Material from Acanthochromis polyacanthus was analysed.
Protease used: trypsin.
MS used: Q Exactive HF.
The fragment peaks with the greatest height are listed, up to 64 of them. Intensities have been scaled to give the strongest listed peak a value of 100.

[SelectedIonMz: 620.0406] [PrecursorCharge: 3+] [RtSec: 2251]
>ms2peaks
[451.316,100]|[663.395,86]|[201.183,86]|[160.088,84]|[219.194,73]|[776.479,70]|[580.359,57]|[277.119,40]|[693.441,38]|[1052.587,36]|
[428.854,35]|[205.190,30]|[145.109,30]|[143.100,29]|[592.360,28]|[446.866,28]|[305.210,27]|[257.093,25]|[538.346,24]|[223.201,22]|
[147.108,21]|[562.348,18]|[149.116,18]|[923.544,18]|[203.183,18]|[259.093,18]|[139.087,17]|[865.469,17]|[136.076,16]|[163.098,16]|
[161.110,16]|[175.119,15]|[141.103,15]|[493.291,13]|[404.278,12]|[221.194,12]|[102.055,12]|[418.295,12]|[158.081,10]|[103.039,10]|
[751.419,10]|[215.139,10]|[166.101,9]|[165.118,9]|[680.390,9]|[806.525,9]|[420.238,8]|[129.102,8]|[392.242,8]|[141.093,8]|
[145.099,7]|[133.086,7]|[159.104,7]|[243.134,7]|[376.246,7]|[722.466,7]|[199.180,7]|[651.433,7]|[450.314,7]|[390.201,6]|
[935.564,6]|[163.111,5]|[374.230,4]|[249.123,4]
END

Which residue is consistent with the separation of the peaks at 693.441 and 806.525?
Between the peaks lies a gap of 113.084, matching leucine or isoleucine (L/I), for which the residue mass is 113.084.

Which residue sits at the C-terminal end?
Lysine [K].

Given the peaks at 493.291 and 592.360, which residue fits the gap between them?
The gap is 99.069, which matches valine (V), residue mass 99.068.

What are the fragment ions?
102.055 is imm. E, 305.210 is tag ion, 390.201 is internal IFE, 392.242 is b_1, 451.316 is y_1, 493.291 is b_2, 562.348 is y_2-H2O, 580.359 is y_2, 592.360 is b_3, 663.395 is b_4, 693.441 is y_3, 776.479 is b_5, 806.525 is y_4, 923.544 is b_6, 935.564 is y_5, 1052.587 is b_7

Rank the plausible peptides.
[iTRAQ8plex]-STVAIFEILEK[iTRAQ8plex] 0.99

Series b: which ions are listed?
b1, b2, b3, b4, b5, b6 and b7.

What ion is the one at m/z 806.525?
At m/z 806.525 the ion is y_4, which denotes the last 4 residues (ILEK), charge 1+.